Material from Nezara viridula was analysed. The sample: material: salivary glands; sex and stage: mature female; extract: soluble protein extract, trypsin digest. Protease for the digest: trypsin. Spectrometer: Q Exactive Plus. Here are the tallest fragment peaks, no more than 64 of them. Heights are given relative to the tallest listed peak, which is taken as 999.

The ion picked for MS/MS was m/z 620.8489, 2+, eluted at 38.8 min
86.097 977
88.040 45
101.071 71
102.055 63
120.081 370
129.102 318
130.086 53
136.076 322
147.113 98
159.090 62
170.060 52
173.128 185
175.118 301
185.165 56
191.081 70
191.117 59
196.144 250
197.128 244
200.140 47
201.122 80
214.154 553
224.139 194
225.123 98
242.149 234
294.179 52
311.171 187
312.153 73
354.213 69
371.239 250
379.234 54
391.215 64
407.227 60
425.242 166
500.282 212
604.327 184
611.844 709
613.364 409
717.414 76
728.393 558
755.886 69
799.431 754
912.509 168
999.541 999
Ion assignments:
175.118 y1
371.239 y3
500.282 y4
613.364 y5
728.393 y6
799.431 y7
912.509 y8
999.541 y9
242.149 b2
354.213 y3-NH3
391.215 y7-H2O++
224.139 b2-H2O
225.123 b2-NH3
311.171 b3-H2O
312.153 b3-NH3
425.242 b4-NH3
101.071 a1
214.154 a2
611.844 precursor-H2O++
173.128 internal-LS-CO
197.128 internal-PV
201.122 internal-LS
86.097 imm L/I
88.040 imm D
102.055 imm E
Best candidate: QLSLADIEPVR (0.99)
Mods: none
Formula: C54H93N15O18
Share of listed intensity explained: 77%
Backbone bonds with an ion: 8 of 10
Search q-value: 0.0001
Source protein: Longin domain-containing protein (NEZAVI_LOCUS15797, A0A9P0HSG9)
Location: 152-162
Order taken from the database: Q1-L2, P9-V10